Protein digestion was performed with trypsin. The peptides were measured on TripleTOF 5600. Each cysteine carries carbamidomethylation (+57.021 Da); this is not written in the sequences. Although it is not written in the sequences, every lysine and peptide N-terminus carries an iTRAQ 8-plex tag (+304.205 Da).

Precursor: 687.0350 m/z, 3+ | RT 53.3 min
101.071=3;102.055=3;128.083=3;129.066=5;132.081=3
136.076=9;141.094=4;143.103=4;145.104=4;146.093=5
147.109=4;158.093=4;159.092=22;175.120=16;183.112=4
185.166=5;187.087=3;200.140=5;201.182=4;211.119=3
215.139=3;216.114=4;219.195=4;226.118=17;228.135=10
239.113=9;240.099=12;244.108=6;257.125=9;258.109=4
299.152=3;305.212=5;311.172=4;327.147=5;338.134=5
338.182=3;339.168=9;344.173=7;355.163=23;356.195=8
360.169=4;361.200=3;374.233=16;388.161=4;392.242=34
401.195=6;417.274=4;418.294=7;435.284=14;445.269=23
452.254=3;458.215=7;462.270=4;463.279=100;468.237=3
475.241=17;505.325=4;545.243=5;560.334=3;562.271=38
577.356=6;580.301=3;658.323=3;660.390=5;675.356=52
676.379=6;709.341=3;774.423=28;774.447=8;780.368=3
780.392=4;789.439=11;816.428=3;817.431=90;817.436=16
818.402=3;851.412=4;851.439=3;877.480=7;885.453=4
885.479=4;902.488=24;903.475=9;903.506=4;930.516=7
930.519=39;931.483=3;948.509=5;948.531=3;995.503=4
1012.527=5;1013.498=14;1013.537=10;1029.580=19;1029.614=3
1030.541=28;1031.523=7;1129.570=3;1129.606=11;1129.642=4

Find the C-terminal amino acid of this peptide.
R, arginine.

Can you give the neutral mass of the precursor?
Applying (m/z − 1.00728) × 3 yields 2058.083 Da.

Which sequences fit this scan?
SAPQELVQQVLSGGWR 99%

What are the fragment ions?
b2	463.279
y6	675.356
b6	930.519
y5	562.271
b1	392.242
y9	1030.541
y7	774.423
y8	902.488
b2-H2O	445.269
internal-PQE	355.163
W immonium	159.092
b7	1029.580
y4	475.241
internal-PQ	226.118
y1	175.120
b5	817.436
a2	435.284
internal-QE-H2O	240.099
y10	1129.606
a5	789.439
internal-VQ	228.135
internal-QQ	257.125
internal-VQQ	356.195
y4-NH3	458.215
y2-NH3	344.173
internal-GW	244.108
y3-NH3	401.195
intact tag	305.212
y9-H2O	1012.527
y5-NH3	545.243
internal-VQ-CO	200.140
y8-NH3	885.453
y1-NH3	158.093
internal-QE	258.109
internal-GW-CO	216.114
internal-SGGW	388.161
y2	361.200
E immonium	102.055
Q immonium	101.071
y6-NH3	658.323
y6(2+)	338.182
b3	560.334

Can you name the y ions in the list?
y1, y2, y4, y5, y6, y7, y8, y9 and y10.